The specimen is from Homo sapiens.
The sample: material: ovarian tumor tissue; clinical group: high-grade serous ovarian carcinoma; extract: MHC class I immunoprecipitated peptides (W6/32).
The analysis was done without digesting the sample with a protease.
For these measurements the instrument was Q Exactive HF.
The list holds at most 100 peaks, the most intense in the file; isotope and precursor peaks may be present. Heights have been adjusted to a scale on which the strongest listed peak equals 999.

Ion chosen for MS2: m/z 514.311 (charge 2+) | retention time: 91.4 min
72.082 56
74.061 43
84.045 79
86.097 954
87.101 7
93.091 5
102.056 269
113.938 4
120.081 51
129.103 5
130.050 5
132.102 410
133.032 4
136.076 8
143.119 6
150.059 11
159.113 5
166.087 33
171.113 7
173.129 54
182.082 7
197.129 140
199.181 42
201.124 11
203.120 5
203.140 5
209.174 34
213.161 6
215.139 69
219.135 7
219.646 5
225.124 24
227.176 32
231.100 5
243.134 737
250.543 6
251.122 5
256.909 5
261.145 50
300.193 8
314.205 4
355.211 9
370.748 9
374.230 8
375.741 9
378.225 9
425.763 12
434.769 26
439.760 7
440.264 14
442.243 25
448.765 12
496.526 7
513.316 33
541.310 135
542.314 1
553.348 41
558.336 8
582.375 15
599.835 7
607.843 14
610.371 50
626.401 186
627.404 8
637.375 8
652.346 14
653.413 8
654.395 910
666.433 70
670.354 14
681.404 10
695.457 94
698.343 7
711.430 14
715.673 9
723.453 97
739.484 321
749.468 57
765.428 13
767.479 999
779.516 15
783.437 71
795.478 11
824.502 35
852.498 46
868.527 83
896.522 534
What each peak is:
132.10 y1 +L
261.15 y2 +E
374.23 y3 +L
355.21 b3 +TPR
442.24 b4 +S
541.31 b5 +V
654.40 b6 +L
767.48 b7 +L
896.52 b8 +E
448.77 b8++
243.13 y2-H2O
749.47 b7-H2O
439.76 b8-H2O++
74.06 a1
171.11 a2
513.32 a5
626.40 a6
739.48 a7
868.53 a8
199.18 internal LL-CO
213.16 internal VL
227.18 internal LL
300.19 internal SVL
440.26 internal PRSV
553.35 internal PRSVL
666.43 internal PRSVLL
72.08 immonium V
84.05 immonium E-H2O
86.10 immonium L/I
102.06 immonium E
87.10 immonium L/I isotope
542.31 b5 isotope
627.40 a6 isotope
Top candidate: TPRSVLLEL (high, 99%)
Modifications: none; Elemental formula: C46H82N12O14; Intensity explained: 84%; Cleavages seen: 6 of 8; Source protein: Pleckstrin homology domain-containing family S member 1 (PLEKHS1, Q5SXH7); Protein's organism: Homo sapiens; Order not shown by the fragments: T1-R3